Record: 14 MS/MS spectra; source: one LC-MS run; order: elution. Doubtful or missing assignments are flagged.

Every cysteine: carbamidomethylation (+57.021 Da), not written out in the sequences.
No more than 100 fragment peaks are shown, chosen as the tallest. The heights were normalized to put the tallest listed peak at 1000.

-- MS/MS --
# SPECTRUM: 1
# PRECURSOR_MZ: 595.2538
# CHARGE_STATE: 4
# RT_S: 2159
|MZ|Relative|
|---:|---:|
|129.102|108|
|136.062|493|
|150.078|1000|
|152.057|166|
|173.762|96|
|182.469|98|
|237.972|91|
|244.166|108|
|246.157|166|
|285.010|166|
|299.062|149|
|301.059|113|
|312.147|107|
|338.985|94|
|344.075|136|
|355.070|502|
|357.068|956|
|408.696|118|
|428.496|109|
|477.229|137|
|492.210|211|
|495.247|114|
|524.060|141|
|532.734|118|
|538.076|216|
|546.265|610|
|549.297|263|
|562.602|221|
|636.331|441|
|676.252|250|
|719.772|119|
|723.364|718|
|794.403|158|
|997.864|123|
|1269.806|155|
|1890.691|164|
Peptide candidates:
1. NRHS[+79.9663]PDHPGM[+15.9949]GSSQASSSSSLR (0.35)
2. NRHSPDHPGM[+15.9949]GSS[+79.9663]QASSSSSLR (0.10)
3. NRHSPDHPGM[+15.9949]GS[+79.9663]SQASSSSSLR (0.10)
Explained peaks for the leading candidate: 477.229 (b4-H3PO4) | 549.297 (y5) | 636.331 (y6) | 676.252 (b12-H2O(2+)) | 719.772 (b13-H2O(2+)) | 723.364 (y7) | 794.403 (y8)

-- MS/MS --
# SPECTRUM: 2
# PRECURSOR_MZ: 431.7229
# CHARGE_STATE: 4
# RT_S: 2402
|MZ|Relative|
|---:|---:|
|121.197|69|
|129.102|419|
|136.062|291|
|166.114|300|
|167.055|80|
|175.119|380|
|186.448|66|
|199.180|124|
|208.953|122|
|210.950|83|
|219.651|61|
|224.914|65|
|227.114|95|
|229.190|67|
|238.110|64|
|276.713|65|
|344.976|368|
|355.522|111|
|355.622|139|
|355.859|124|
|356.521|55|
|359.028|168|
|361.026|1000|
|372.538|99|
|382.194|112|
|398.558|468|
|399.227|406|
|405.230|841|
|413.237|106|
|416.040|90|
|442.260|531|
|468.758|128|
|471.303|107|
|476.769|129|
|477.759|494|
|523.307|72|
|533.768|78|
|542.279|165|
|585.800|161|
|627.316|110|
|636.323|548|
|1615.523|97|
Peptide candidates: unidentified

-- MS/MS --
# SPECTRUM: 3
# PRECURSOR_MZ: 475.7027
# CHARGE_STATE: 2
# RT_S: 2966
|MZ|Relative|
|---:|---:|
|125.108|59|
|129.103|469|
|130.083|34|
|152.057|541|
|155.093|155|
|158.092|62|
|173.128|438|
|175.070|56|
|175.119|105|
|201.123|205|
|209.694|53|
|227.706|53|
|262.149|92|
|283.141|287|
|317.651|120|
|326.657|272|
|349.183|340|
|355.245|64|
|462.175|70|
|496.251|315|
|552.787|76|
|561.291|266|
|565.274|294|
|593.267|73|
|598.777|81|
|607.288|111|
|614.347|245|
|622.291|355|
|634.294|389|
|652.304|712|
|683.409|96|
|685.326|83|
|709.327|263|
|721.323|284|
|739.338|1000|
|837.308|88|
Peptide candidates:
1. LSSS[+79.9663]FSSR (0.95)
Mass error: +0.2 ppm; Intensity explained: 52%; Protein: Bromodomain adjacent to zinc finger domain protein 1A (BAZ1A, Q9NRL2); Residues whose order the peaks leave open: S3-S4
Explained peaks: 158.092 (y1-NH3) | 173.128 (a2) | 175.070 (int(SS)) | 175.119 (y1) | 201.123 (b2) | 262.149 (y2) | 283.141 (y5-H3PO4(2+)) | 326.657 (y6-H3PO4(2+)) | 349.183 (y3) | 496.251 (y4) | 565.274 (y5-H3PO4) | 652.304 (y6-H3PO4) | 739.338 (y7-H3PO4) | 837.308 (y7)

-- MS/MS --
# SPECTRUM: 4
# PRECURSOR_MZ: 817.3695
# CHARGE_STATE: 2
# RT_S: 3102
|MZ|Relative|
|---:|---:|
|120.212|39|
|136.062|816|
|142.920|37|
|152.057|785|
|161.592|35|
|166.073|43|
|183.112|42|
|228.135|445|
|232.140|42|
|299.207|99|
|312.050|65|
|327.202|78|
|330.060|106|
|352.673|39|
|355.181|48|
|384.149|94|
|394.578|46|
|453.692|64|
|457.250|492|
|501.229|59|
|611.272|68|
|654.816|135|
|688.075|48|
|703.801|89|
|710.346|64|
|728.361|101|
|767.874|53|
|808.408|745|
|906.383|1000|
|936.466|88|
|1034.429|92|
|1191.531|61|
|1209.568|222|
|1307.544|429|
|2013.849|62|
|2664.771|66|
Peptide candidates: none found

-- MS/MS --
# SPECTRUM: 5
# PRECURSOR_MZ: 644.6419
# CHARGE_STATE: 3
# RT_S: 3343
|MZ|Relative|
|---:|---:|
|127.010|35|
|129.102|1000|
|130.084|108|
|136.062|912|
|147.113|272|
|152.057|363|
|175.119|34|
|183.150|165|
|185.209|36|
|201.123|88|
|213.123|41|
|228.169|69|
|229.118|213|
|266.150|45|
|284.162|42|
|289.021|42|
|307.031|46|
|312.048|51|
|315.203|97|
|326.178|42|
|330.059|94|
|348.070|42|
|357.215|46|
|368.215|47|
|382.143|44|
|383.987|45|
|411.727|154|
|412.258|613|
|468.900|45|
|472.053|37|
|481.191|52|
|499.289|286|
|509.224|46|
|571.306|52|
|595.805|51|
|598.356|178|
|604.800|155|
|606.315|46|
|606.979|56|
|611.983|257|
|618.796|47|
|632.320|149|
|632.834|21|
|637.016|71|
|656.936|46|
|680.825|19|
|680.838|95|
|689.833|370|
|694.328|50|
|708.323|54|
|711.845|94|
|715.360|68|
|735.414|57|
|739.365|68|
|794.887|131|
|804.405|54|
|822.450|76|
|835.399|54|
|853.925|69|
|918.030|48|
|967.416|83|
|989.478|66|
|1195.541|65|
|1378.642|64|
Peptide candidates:
1. KVEVDGSLS[+79.9663]DSHVSPPAK (0.90)
2. KVEVDGS[+79.9663]LSDSHVSPPAK (0.05)
Mass error: +0.1 ppm; Intensity explained: 58%; Protein: ATPase family AAA domain-containing protein 2B (ATAD2B, Q9ULI0); Residues whose order the peaks leave open: K1-V2, V4-D5, G6-S7, L8-D10, P16-A17
Explained peaks for the leading candidate: 129.102 (y1-H2O) | 130.084 (y1-NH3) | 147.113 (y1) | 201.123 (y2-NH3) | 228.169 (b2) | 229.118 (int(VE)) | 266.150 (int(PPA)) | 284.162 (int(VSP)) | 315.203 (y3) | 357.215 (b3) | 368.215 (y7(2+)) | 411.727 (y8(2+)) | 412.258 (y4) | 499.289 (y5) | 571.306 (b5) | 598.356 (y6) | 611.983 (precursor-H3PO4(3+)) | 618.796 (b12-H3PO4(2+)) | 632.320 (y13-H3PO4(2+)) | 689.833 (y14-H3PO4(2+)) | 708.323 (b13-H2O(2+)) | 711.845 (b14-H3PO4(2+)) | 715.360 (b7) | 735.414 (y7) | 739.365 (y15-H3PO4(2+)) | 822.450 (y8) | 1378.642 (y14-H3PO4)

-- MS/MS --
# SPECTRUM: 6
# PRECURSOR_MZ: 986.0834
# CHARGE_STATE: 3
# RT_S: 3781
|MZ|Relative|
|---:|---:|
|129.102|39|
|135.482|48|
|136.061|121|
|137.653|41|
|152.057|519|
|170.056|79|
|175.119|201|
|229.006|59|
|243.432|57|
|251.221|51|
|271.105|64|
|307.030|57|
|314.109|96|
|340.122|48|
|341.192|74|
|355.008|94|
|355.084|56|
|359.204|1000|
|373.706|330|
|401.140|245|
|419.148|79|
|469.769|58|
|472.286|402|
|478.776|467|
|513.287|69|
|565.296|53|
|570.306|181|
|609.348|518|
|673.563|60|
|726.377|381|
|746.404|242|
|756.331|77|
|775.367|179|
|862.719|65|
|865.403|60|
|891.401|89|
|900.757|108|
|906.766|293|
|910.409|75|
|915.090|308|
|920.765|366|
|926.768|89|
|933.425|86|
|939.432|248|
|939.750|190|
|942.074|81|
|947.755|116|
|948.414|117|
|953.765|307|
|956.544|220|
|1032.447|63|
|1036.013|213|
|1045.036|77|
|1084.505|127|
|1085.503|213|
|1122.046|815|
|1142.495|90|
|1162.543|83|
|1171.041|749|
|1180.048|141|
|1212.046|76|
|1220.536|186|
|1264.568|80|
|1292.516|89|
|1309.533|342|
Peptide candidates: no peptide assigned

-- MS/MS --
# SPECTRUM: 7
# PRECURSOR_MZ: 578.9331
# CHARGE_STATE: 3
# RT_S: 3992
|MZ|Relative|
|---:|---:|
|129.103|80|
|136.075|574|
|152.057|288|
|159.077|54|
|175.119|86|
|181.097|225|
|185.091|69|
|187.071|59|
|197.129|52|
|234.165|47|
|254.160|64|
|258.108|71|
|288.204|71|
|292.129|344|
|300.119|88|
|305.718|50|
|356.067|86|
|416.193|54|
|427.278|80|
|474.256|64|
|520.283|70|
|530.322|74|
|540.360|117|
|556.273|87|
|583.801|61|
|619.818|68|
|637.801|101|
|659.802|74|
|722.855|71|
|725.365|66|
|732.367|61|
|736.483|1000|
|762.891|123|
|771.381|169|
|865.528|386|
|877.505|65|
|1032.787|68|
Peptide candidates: unidentified

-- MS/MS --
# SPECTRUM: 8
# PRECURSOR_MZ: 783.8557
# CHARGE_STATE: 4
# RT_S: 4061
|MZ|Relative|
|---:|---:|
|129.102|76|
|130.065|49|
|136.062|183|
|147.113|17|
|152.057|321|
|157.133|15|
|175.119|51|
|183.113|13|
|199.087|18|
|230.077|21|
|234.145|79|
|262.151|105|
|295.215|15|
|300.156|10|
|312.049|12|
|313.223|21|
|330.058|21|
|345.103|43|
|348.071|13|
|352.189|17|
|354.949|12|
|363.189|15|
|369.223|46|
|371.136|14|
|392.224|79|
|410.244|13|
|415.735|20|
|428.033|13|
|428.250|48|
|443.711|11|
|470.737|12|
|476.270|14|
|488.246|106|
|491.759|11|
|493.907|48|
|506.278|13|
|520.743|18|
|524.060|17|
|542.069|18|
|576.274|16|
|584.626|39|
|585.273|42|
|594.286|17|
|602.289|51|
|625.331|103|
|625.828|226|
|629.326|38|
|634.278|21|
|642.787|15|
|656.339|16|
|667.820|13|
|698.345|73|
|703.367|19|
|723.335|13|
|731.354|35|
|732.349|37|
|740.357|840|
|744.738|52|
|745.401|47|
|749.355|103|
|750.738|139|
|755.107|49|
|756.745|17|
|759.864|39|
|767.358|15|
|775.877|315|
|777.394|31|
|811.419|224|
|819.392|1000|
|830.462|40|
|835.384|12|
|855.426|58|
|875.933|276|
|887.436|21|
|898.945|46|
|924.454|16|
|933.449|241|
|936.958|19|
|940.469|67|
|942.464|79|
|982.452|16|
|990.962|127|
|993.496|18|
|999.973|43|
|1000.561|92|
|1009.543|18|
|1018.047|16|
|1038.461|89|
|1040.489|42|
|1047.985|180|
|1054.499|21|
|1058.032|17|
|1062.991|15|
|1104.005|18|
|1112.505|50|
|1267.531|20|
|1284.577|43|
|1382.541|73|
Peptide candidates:
1. KALDSNS[+79.9663]LENDDLSAPGREPGHFNPESR (0.85)
2. KALDS[+79.9663]NSLENDDLSAPGREPGHFNPESR (0.15)
Mass error: -0.3 ppm; Intensity explained: 61%; Protein: Leucine-rich repeat flightless-interacting protein 1 (LRRFIP1, Q32MZ4); Residues whose order the peaks leave open: K1-L3, S5-N6, S7-L8, P16-R18, P20-G21, P25-E26
Explained peaks for the leading candidate: 175.119 (y1) | 183.113 (b2-NH3) | 230.077 (int(ND)) | 262.151 (y2) | 295.215 (b3-H2O) | 300.156 (int(ALD)) | 313.223 (b3) | 345.103 (int(NDD)) | 410.244 (b4-H2O) | 428.250 (b4) | 443.711 (y7(2+)) | 470.737 (b9-H3PO4(2+)) | 488.246 (y4) | 493.907 (y13(3+)) | 520.743 (y9(2+)) | 585.273 (y10(2+)) | 602.289 (y5) | 629.326 (b6) | 642.787 (b12-H3PO4(2+)) | 698.345 (b7-H3PO4) | 731.354 (y6-H2O) | 740.357 (y13(2+)) | 749.355 (y6) | 767.358 (y14-NH3(2+)) | 775.877 (y14(2+)) | 819.392 (y15(2+)) | 875.933 (y16(2+)) | 933.449 (y17(2+)) | 940.469 (b9-H3PO4) | 990.962 (y18(2+)) | 1038.461 (b9) | 1040.489 (y9) | 1047.985 (y19(2+)) | 1112.505 (y20(2+)) | 1267.531 (b11) | 1284.577 (b12-H3PO4) | 1382.541 (b12)

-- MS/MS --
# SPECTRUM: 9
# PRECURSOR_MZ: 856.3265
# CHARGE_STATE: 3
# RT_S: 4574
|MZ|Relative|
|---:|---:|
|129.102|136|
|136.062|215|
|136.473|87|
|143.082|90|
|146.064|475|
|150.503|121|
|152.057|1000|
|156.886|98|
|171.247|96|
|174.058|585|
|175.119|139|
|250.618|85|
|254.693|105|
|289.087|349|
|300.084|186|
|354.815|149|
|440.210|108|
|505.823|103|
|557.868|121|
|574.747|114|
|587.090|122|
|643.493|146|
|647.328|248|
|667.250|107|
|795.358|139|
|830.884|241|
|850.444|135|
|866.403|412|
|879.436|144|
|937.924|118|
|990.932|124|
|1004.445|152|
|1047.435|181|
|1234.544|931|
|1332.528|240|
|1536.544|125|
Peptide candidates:
1. [+42.0106]-MDSDSCAAAFHPEEYS[+79.9663]PSCKR (0.75)
Explained peaks: 143.082 (int(AA)) | 146.064 (a1) | 174.058 (b1) | 175.119 (y1) | 289.087 (b2) | 440.210 (y7-H3PO4(2+)) | 647.328 (y5) | 795.358 (y13-H3PO4(2+)) | 830.884 (y14-H3PO4(2+)) | 866.403 (y15-H3PO4(2+)) | 1047.435 (y18-H3PO4(2+)) | 1234.544 (y10-H3PO4) | 1332.528 (y10)

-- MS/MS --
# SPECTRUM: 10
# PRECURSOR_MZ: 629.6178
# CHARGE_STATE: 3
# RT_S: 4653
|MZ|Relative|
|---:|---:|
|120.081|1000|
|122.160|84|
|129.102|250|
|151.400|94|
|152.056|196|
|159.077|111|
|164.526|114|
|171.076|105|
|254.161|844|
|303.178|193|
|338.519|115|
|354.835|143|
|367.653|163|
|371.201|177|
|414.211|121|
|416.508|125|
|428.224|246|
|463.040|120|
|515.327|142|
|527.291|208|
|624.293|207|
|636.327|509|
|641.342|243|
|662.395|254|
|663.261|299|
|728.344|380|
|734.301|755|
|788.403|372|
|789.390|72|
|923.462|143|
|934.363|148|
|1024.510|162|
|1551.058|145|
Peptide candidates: unassigned

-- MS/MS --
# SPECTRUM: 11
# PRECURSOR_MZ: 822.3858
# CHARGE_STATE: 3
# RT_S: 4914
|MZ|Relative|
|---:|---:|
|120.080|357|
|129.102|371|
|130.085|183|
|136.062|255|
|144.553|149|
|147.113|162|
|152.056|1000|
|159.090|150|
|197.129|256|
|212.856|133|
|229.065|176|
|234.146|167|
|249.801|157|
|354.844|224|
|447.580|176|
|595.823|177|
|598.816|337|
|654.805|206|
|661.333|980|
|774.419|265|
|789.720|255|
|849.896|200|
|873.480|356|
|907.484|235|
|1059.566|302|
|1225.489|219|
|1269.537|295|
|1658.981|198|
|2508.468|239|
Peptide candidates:
1. LSSESHHGGS[+79.9663]PIHWVLPAGMSAK (0.45)
2. LS[+79.9663]SESHHGGSPIHWVLPAGMSAK (0.20)
3. LSSES[+79.9663]HHGGSPIHWVLPAGMSAK (0.15)
4. LSS[+79.9663]ESHHGGSPIHWVLPAGMSAK (0.10)
Protein: YTH domain-containing protein 1 (YTHDC1, Q96MU7)
Explained peaks for the leading candidate: 129.102 (y1-H2O) | 130.085 (y1-NH3) | 147.113 (y1) | 159.090 (Imm-W) | 598.816 (y11(2+)) | 654.805 (b13-H3PO4(2+)) | 661.333 (y7) | 774.419 (y8) | 789.720 (precursor-H3PO4(3+)) | 873.480 (y9) | 1059.566 (y10) | 1269.537 (b12)

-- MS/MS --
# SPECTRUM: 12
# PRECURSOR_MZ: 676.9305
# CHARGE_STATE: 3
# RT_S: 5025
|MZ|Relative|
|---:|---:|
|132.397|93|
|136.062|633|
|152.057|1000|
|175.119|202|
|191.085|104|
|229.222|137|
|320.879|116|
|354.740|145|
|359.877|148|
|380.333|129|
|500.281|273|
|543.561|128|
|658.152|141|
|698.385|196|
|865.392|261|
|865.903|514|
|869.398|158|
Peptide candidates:
1. MS[+79.9663]CFSRPSMS[+79.9663]PTPLDR (0.35)
2. MSCFS[+79.9663]RPSMS[+79.9663]PTPLDR (0.20)
3. MSCFSRPS[+79.9663]MS[+79.9663]PTPLDR (0.15)
Explained peaks for the leading candidate: 175.119 (y1) | 500.281 (y4) | 698.385 (y6) | 865.392 (y7)

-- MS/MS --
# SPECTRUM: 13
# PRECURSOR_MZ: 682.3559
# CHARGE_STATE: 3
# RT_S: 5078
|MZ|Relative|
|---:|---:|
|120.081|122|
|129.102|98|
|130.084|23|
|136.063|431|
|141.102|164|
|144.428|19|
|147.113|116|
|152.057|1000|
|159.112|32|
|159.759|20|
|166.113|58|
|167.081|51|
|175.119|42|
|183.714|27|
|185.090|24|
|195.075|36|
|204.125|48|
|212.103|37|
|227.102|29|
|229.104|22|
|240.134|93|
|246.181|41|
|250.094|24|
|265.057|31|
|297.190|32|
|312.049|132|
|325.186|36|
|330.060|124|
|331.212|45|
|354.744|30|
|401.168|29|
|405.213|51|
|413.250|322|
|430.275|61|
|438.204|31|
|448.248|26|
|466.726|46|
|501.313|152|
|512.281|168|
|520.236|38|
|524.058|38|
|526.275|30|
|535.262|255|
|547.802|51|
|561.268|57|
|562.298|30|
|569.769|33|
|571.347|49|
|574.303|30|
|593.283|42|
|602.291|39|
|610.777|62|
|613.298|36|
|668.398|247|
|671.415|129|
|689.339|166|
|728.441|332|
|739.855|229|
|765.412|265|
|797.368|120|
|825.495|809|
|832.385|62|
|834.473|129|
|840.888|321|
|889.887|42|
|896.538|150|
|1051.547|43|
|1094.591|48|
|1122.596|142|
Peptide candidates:
1. DSDKRPS[+79.9663]LGLAPGGLAVVGR (0.75)
2. DS[+79.9663]DKRPSLGLAPGGLAVVGR (0.10)
Protein: Protein Wiz (WIZ, O95785)
Explained peaks for the leading candidate: 175.119 (y1) | 212.103 (int(PGG)) | 325.186 (int(PGGL)) | 331.212 (y3) | 413.250 (y9(2+)) | 430.275 (y4) | 501.313 (y5) | 526.275 (b10-H3PO4(2+)) | 602.291 (b5) | 610.777 (b11(2+)) | 671.415 (y7) | 728.441 (y8) | 825.495 (y9) | 896.538 (y10) | 1051.547 (b10-H3PO4) | 1122.596 (b11-H3PO4)

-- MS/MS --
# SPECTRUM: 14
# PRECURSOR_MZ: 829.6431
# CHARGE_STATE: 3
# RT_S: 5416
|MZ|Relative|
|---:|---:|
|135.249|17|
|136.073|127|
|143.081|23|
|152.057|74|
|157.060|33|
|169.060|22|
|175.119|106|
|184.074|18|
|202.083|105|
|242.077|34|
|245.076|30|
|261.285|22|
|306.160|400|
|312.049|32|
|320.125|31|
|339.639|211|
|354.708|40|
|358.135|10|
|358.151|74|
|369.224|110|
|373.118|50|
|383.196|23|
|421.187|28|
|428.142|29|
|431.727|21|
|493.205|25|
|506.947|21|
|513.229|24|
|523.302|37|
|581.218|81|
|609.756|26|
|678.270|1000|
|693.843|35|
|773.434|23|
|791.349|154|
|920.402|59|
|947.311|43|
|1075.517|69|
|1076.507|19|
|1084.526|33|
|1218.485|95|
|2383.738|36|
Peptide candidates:
1. SNSSYLGSDEMGS[+79.9663]GDELPCDMR (0.80)
Explained peaks: 175.119 (y1) | 184.074 (b2-H2O) | 202.083 (b2) | 245.076 (int(DE)) | 306.160 (y2) | 339.639 (y5(2+)) | 358.135 (b4-H2O) | 373.118 (int(PCD)) | 421.187 (y3) | 581.218 (y4) | 678.270 (y5) | 791.349 (y6) | 920.402 (y7) | 1218.485 (y11-H3PO4)

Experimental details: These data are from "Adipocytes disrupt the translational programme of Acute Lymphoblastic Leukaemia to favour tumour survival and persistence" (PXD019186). The biological source of the sample is Homo sapiens. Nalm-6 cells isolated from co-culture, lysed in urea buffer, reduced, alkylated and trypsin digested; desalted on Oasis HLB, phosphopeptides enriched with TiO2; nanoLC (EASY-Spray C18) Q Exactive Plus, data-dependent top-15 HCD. Recorded for this sample: strain: Nalm-6; material: leukaemia cells isolated from co-culture; health: acute lymphoblastic leukaemia; medium: RPMI 1640 with 10% FBS; extract: phosphopeptides (TiO2 enrichment). Cleaved with trypsin.